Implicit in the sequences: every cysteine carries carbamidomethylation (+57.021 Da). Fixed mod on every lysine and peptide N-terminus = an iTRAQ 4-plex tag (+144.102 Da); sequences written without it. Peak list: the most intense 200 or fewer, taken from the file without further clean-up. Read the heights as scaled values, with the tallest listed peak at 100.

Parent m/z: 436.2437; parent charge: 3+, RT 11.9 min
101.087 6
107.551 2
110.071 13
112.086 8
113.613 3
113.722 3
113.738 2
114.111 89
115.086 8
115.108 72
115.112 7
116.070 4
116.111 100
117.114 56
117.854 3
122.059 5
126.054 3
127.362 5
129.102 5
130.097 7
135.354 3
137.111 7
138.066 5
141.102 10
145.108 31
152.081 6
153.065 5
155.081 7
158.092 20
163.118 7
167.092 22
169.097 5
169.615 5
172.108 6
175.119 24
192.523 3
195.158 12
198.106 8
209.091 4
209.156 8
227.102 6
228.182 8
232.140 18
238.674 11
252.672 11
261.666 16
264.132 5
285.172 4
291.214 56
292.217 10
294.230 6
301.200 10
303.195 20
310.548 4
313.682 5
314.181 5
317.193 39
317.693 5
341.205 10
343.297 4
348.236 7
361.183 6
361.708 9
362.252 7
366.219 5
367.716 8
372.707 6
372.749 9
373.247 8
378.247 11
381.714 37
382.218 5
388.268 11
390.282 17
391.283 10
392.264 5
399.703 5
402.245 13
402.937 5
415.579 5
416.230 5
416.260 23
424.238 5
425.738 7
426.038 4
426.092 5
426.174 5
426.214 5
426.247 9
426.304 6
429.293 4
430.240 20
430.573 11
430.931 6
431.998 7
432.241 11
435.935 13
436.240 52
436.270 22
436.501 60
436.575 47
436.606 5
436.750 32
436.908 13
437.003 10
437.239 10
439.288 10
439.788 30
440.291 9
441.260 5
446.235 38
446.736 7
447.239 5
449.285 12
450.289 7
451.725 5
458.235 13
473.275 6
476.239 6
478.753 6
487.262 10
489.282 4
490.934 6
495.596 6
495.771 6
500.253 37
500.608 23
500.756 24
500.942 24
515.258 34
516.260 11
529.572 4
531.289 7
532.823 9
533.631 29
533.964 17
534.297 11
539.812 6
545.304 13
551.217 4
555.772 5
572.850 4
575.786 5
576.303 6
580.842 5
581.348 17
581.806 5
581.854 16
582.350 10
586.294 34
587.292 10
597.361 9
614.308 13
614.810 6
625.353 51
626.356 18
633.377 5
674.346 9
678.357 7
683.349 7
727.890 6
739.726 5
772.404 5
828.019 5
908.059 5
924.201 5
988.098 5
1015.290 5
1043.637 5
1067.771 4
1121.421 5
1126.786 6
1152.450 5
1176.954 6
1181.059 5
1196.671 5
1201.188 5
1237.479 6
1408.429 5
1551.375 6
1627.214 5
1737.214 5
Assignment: KSEEEVAAR, 0.99
Chemical formula: C49[13C]6H95N15[15N]2O19
Calculated monoisotopic mass: 1305.7132 Da
Mass error: -3.0 ppm
Intensity explained: 30%
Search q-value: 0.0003
Taxon: Homo sapiens
What each peak is:
m/z 112.086: immonium R-NH3
m/z 114.111: reporter ion
m/z 115.108: reporter ion
m/z 115.112: reporter ion
m/z 116.111: reporter ion
m/z 117.114: reporter ion
m/z 145.108: cleaved tag
m/z 158.092: y1-NH3
m/z 175.119: y1
m/z 209.156: b1++
m/z 252.672: b2++
m/z 317.193: y3
m/z 372.707: b4-H2O++
m/z 381.714: b4++
m/z 382.218: b4++ isotope
m/z 416.260: y4
m/z 430.240: precursor-H2O+++
m/z 430.573: precursor-H2O+++ isotope
m/z 446.235: b5++
m/z 446.736: b5++ isotope
m/z 447.239: b5++ 2nd isotope
m/z 487.262: b6-NH3++
m/z 495.771: b6++
m/z 531.289: b7++
m/z 545.304: y5
m/z 633.377: b3
m/z 674.346: y6

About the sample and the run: Biological source: Homo sapiens. The peptides result from digestion with trypsin. Which instrument and fragmentation? LTQ Orbitrap and HCD.